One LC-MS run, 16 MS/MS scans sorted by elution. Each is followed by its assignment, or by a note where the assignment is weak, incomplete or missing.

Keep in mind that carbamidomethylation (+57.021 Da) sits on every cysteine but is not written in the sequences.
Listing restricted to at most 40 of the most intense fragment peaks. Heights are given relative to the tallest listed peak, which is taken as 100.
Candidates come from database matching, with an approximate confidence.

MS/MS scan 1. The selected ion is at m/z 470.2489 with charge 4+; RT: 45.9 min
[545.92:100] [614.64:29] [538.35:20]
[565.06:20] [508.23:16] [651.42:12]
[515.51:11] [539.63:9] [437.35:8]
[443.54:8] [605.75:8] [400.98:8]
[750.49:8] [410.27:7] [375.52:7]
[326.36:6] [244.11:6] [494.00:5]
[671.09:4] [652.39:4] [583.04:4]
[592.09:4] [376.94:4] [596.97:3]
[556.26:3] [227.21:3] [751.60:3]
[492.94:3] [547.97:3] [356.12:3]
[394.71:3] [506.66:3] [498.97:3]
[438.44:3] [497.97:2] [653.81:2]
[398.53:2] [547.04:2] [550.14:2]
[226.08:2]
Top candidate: DQLNRAGHHVVIYERA
Est. probability: 0.99
Ion assignments:
| m/z | ion |
|---|---|
| 545.92 | y14+++ |
| 614.64 | b11++ |
| 538.35 | y4+ |
| 565.06 | b10++ |
| 508.23 | y13+++ |
| 651.42 | y5+ |
| 515.51 | b9++ |
| 750.49 | y6+ |
| 244.11 | b2+ |
| 494.00 | y8++ |
| 671.09 | b12++ |
| 652.39 | y5+ M+1 |
| 751.60 | y6+ M+1 |

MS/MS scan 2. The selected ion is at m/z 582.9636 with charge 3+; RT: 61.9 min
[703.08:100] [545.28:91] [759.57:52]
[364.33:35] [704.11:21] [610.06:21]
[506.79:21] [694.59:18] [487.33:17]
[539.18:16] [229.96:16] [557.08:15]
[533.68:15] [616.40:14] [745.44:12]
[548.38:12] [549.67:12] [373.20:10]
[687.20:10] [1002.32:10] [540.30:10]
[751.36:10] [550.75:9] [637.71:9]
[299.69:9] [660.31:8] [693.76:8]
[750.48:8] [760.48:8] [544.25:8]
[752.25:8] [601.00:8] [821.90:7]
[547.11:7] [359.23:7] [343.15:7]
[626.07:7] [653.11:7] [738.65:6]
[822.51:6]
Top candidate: DNLWRTTDEEKRAL
Est. probability: 0.99
Ion assignments:
| m/z | ion |
|---|---|
| 703.08 | y11++ |
| 759.57 | y12++ |
| 610.06 | y10++ |
| 506.79 | y12+++ |
| 487.33 | y4+ |
| 229.96 | b2+ |
| 616.40 | y5+ |
| 745.44 | y6+ |
| 373.20 | y6++ |
| 1002.32 | b8+ |
| 750.48 | y12-H2O++ |
| 601.00 | y10-H2O++ |
| 359.23 | y3+ |
| 343.15 | b3+ |

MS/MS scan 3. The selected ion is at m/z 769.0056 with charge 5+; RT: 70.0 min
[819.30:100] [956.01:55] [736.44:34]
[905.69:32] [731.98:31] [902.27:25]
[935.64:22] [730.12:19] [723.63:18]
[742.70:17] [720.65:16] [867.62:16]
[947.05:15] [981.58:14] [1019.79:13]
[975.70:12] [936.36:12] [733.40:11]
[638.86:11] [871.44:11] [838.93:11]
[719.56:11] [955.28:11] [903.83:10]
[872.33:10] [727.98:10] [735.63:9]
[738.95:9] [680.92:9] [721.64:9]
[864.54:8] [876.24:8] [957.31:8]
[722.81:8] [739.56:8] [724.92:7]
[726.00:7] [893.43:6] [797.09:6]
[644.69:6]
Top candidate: DDKNWIKHTLTWQHKTGDPVTLKYRAVTRTTM
Est. probability: 0.90
Ion assignments:
| m/z | ion |
|---|---|
| 819.30 | y14++ |
| 956.01 | y17++ |
| 935.64 | y8+ or y24+++ |
| 1019.79 | y18++ |

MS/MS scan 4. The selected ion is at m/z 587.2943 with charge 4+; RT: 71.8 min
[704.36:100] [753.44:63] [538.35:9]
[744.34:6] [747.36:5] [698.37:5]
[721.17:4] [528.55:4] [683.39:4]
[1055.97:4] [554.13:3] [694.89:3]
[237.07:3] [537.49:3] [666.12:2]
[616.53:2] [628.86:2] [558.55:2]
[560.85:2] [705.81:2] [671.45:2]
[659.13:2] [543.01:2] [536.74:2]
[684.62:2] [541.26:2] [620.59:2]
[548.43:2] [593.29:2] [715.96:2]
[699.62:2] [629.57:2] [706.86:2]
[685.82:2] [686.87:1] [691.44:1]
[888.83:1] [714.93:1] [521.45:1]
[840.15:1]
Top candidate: DAIEKKQFAHAMELRDPEFA
Est. probability: 0.90
Ion assignments:
| m/z | ion |
|---|---|
| 704.36 | b18+++ |
| 753.44 | b19+++ |
| 538.35 | b14+++ |
| 237.07 | y2+ |
| 628.86 | b16+++ |

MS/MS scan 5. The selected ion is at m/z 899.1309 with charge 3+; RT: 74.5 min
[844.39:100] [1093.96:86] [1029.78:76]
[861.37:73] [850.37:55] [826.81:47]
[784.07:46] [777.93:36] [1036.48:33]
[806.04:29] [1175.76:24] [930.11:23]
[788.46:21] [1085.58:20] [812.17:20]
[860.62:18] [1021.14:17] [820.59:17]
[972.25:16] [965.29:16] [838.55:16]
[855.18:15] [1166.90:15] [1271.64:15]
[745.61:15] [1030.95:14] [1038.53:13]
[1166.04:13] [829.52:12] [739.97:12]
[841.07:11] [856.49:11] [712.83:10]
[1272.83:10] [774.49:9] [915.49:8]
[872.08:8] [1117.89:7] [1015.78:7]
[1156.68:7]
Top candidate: DKGRLSKEEIDRMVAEAEKYKAE
Est. probability: 0.90
Ion assignments:
| m/z | ion |
|---|---|
| 1093.96 | b19++ |
| 1029.78 | b18++ |
| 850.37 | b22+++ |
| 826.81 | y14++ or b21+++ |
| 784.07 | b20+++ |
| 965.29 | b17++ |
| 838.55 | y7+ |
| 1271.64 | b11+ |
| 1038.53 | y9+ |
| 829.52 | b14++ |
| 712.83 | y12++ |
| 1272.83 | b11+ M+1 |
| 1156.68 | b10+ |

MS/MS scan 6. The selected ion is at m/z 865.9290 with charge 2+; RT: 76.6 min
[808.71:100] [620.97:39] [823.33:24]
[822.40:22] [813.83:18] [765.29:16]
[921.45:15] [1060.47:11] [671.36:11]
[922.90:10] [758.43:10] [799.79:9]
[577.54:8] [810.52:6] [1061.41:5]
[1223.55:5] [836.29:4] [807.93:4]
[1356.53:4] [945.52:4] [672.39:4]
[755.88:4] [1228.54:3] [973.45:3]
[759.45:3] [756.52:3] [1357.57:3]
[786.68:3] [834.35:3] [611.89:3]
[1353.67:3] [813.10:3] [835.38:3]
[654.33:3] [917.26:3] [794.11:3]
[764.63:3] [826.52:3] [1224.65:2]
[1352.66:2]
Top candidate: DFVEYRYSPAQLRS
Est. probability: 0.99
Ion assignments:
| m/z | ion |
|---|---|
| 808.71 | y13++ |
| 620.97 | y10++ |
| 921.45 | y8+ |
| 1060.47 | b8+ |
| 671.36 | y6+ |
| 758.43 | y7+ |
| 810.52 | b6+ |
| 1061.41 | b8+ M+1 |
| 1223.55 | y10-NH3+ |
| 1356.53 | b11+ |
| 945.52 | a7+ |
| 672.39 | y6+ M+1 |
| 1228.54 | b10+ |
| 973.45 | b7+ |
| 759.45 | y7+ M+1 |
| 1357.57 | b11+ M+1 |
| 1224.65 | y10-NH3+ M+1 |
| 1352.66 | y11-NH3+ |

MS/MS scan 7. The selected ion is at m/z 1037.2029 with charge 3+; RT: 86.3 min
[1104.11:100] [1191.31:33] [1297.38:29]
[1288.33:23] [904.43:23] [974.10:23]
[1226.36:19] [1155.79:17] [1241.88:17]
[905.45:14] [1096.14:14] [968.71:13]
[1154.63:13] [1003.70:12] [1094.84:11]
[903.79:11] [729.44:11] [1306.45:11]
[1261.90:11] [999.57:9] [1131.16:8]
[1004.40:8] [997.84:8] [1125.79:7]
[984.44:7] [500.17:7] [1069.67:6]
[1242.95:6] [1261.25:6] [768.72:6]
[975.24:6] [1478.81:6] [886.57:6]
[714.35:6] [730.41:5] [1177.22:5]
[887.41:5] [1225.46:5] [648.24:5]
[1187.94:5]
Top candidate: DAELAKTPSAPAAALKKAAEAAEPATVTEDAT
Est. probability: 0.90
Ion assignments:
| m/z | ion |
|---|---|
| 1191.31 | y25++ |
| 904.43 | y9+ |
| 974.10 | b30+++ |
| 1241.88 | y26++ |
| 905.45 | y9+ M+1 |
| 1003.70 | b21++ |
| 1094.84 | b23-H2O++ |
| 903.79 | b19++ |
| 729.44 | b7+ |
| 984.44 | b10+ |
| 500.17 | b5+ |
| 730.41 | b7+ M+1 |
| 1187.94 | b25++ |

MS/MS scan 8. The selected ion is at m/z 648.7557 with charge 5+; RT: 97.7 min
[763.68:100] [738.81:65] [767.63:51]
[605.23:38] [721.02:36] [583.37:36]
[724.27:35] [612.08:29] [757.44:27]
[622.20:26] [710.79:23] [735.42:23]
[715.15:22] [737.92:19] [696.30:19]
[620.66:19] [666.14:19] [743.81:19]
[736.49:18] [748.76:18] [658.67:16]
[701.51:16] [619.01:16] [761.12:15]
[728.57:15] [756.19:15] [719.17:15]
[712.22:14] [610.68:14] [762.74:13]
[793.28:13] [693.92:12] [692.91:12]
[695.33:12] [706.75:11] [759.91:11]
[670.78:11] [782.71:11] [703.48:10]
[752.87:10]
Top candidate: DAYIFNRHFVIAKGDQLGLPFHLKGVQVG
Est. probability: 0.60
Lower-ranked matches: none of these (confidence 0.40)
Ion assignments:
| m/z | ion |
|---|---|
| 724.27 | b6+ |

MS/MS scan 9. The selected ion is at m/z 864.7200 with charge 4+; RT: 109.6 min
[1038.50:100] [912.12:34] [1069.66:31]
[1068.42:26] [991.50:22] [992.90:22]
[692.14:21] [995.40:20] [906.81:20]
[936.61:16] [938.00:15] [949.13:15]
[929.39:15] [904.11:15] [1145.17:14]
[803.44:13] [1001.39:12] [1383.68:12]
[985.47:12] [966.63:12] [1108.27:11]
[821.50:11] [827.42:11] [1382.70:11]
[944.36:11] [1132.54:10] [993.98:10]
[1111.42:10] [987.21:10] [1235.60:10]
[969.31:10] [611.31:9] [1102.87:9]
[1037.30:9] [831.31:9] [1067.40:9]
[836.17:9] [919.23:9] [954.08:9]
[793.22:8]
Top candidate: DLIRIPLDLDAFPAAHVNGCVLYNKGKIVYA
Est. probability: 0.90
Ion assignments:
| m/z | ion |
|---|---|
| 1038.50 | y9-NH3+ |
| 692.14 | b12++ or y19+++ |
| 936.61 | b8+ |
| 929.39 | b17++ |
| 821.50 | b7+ |
| 1382.70 | b12+ |
| 1111.42 | y20++ |
| 1235.60 | b11+ |
| 611.31 | b5+ |

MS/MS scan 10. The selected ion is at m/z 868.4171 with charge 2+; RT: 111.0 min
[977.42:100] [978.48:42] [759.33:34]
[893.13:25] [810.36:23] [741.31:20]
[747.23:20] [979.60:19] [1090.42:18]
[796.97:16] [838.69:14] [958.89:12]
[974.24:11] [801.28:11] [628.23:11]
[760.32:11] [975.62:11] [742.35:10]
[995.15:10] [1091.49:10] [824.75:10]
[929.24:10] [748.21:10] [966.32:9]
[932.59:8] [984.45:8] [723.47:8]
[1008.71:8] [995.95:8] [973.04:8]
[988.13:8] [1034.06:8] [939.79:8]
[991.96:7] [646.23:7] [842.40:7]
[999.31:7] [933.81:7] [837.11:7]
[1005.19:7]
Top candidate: DDSAGSLLPCTEMKLV
Est. probability: 0.60
Lower-ranked matches: none of these (confidence 0.40)
Ion assignments:
| m/z | ion |
|---|---|
| 977.42 | y8+ |
| 978.48 | y8+ M+1 |
| 759.33 | b8+ |
| 741.31 | b8-H2O+ |
| 1090.42 | y9+ |
| 628.23 | b7-H2O+ |
| 760.32 | b8+ M+1 |
| 742.35 | b8-H2O+ M+1 |
| 1091.49 | y9+ M+1 |
| 646.23 | b7+ |

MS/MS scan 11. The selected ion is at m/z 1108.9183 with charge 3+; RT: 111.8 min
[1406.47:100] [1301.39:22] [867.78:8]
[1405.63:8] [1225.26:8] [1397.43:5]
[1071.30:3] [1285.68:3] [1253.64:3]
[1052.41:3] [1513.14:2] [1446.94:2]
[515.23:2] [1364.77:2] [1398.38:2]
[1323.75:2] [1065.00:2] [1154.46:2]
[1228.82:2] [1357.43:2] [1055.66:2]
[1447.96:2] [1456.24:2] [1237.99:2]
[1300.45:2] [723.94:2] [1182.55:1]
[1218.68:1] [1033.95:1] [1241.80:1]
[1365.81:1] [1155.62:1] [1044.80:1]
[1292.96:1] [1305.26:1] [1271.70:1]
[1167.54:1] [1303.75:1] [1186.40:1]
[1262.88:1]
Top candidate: DGQDVPLPPIVLGQYGNDPSKKTVLIYNHF
Est. probability: 0.60
Lower-ranked matches: none of these (confidence 0.40)
Ion assignments:
| m/z | ion |
|---|---|
| 867.78 | y23+++ |
| 1405.63 | y25++ |
| 1513.14 | y27++ |
| 515.23 | b5+ |

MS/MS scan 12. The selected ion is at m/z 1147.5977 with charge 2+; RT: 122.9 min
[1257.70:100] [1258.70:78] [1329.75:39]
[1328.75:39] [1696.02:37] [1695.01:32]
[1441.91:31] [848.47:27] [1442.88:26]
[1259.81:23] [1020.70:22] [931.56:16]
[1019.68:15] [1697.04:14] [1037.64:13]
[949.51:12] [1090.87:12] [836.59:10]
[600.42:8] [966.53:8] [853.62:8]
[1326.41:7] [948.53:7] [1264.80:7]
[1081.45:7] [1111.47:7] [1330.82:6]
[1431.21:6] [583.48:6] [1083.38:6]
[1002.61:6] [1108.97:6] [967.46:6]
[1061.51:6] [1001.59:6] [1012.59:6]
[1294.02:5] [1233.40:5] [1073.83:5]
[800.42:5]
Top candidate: DGVINTPGVLAPNDMKLCGPLI
Est. probability: 0.90
Ion assignments:
| m/z | ion |
|---|---|
| 1257.70 | y11+ |
| 1258.70 | y11+ M+1 |
| 1329.75 | y12+ M+1 |
| 1328.75 | y12+ |
| 1696.02 | y16+ M+1 |
| 1695.01 | y16+ |
| 1441.91 | y13+ |
| 1442.88 | y13+ M+1 |
| 1020.70 | b11-NH3+ |
| 931.56 | y8+ |
| 1019.68 | b11-H2O+ |
| 1037.64 | b11+ |
| 949.51 | b10-NH3+ |
| 836.59 | b9-NH3+ |
| 600.42 | b6+ |
| 966.53 | b10+ |
| 853.62 | b9+ |
| 583.48 | b6-NH3+ |
| 967.46 | b10+ M+1 |
| 1061.51 | y20++ |
| 800.42 | y7+ |

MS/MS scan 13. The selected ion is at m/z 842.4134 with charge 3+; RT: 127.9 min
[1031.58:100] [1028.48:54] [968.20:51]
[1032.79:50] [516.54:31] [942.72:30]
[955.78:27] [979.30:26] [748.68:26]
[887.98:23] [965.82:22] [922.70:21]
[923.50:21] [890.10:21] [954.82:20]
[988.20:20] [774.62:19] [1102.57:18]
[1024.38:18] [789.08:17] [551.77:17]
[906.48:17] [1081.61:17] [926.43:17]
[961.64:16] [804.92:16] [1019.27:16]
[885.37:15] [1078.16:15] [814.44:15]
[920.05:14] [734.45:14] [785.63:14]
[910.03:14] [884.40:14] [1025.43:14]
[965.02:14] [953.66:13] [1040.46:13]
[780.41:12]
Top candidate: DNAAVFEGNSGTLFAPVNGIWSMK
Est. probability: 0.60
Lower-ranked matches: none of these (confidence 0.40)
Ion assignments:
| m/z | ion |
|---|---|
| 1031.58 | y9+ |
| 1028.48 | y19++ |
| 516.54 | y9++ |
| 890.10 | y17++ |
| 954.82 | y18++ |
| 988.20 | b20++ |
| 1102.57 | y10+ |

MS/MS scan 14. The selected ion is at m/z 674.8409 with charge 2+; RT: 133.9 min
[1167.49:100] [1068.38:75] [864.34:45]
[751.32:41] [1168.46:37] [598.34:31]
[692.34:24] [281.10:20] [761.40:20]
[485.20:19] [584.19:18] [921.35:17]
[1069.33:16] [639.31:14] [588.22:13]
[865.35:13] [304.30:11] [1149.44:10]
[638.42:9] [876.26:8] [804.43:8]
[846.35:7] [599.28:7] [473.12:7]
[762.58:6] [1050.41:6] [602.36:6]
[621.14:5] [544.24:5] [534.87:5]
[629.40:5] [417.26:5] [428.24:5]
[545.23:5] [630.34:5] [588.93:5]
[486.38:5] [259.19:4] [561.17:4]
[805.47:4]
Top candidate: AKVDALNDEINF
Est. probability: 0.90
Ion assignments:
| m/z | ion |
|---|---|
| 864.34 | y7+ |
| 751.32 | y6+ |
| 598.34 | b6+ |
| 281.10 | b3-H2O+ |
| 485.20 | b5+ |
| 639.31 | y11++ |
| 865.35 | y7+ M+1 |
| 1149.44 | y10+ |
| 846.35 | y7-H2O+ |
| 599.28 | b6+ M+1 |
| 1050.41 | y9+ |
| 486.38 | b5+ M+1 |

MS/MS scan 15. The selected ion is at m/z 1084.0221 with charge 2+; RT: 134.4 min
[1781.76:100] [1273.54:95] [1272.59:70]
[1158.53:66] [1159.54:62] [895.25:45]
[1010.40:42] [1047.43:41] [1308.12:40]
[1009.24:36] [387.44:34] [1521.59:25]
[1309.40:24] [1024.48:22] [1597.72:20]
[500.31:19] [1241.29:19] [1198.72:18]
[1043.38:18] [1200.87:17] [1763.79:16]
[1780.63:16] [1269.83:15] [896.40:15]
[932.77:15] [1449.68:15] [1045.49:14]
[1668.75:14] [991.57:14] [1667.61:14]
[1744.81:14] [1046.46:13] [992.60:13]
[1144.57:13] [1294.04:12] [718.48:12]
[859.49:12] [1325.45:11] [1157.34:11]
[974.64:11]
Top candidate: DMQNASTFNPETLFALPTGL
Est. probability: 0.90
Ion assignments:
| m/z | ion |
|---|---|
| 1272.59 | y12+ |
| 1158.53 | y11+ |
| 895.25 | b8+ |
| 1009.24 | b9+ |
| 387.44 | y4+ |
| 500.31 | y5+ |
| 1043.38 | y10-H2O+ |
| 1763.79 | b16-NH3+ |
| 1780.63 | b16+ |
| 896.40 | b8+ M+1 |
| 1449.68 | b13+ |
| 1668.75 | b15+ M+1 |
| 1667.61 | b15+ |
| 718.48 | y7+ |

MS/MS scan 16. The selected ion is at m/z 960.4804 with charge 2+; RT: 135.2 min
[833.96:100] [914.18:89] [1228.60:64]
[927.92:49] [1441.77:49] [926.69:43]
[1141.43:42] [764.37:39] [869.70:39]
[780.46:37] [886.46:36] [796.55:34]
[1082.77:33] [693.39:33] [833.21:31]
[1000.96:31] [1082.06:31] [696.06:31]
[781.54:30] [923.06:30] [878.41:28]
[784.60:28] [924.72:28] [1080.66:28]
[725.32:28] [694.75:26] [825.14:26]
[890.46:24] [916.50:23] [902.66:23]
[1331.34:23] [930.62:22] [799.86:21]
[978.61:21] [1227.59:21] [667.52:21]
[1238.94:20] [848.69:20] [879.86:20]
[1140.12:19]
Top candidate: DIYQFLYNAVNVGSVAF
Est. probability: 0.45
Lower-ranked matches: PVTEKHSVNGSNEFVLY (confidence 0.20); none of these (confidence 0.35)
The fragments do not clearly separate these candidates.
Ion assignments (first sequence):
| m/z | ion |
|---|---|
| 780.46 | b6+ |
| 693.39 | y7+ |
| 1227.59 | b10+ |
| 667.52 | b5+ |

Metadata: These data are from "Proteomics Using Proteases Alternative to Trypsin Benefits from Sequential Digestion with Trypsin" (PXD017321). Sample: Schizosaccharomyces pombe OY26. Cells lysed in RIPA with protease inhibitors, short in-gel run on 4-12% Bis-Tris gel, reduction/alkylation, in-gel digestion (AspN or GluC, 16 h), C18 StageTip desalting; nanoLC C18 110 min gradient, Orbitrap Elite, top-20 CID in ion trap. Experimental condition: strain: oy26; material: whole cell lysate; extract: in-gel digest with AspN. The peptides come from proteins digested with Asp-N. The measurements used LTQ Orbitrap Elite as the mass spectrometer and CID for fragmentation. Fragment masses are of low resolution, good to about 0.5 m/z.